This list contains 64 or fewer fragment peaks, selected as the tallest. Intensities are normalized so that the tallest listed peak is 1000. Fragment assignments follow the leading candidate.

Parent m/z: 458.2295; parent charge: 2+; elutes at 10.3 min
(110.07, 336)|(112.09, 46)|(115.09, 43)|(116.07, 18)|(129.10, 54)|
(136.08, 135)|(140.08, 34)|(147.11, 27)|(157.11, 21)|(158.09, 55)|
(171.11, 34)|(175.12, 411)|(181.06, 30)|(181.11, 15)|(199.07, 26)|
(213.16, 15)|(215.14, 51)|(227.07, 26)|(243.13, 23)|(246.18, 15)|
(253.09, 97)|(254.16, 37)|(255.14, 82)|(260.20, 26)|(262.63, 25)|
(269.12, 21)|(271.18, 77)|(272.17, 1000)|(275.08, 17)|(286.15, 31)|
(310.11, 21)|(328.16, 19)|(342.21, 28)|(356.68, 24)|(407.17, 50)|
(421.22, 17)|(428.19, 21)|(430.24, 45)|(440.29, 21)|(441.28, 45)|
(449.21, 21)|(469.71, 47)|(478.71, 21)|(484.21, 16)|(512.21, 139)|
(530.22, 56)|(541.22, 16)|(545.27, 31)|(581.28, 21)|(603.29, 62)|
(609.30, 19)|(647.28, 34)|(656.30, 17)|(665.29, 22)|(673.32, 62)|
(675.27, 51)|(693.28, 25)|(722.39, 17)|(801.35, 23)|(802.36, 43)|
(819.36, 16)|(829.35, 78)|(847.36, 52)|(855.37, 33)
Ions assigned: y1 (175.12) | y2 (272.17) | y4 (430.24) | y5 (545.27) | y6 (673.32) | y7 (802.36) | b2 (243.13) | y1-H2O (157.11) | y1-NH3 (158.09) | y2-H2O (254.16) | y2-NH3 (255.14) | y6-NH3 (656.30) | y6-H2O++ (328.16) | a2 (215.14) | immonium R-NH3 (112.09)
Possible peptides:
1) IEQDGTPR: firm
Modifications: none
Elemental formula: C37H62N12O15
Theoretical neutral mass: 914.4458 Da
Mass error: -1.4 ppm
Share of listed intensity explained: 48%
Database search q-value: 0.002
Order not shown by the fragments: G5-T6

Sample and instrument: Digestion enzyme: trypsin. The peptide ions were fragmented by HCD; the mass spectrometer was Q Exactive.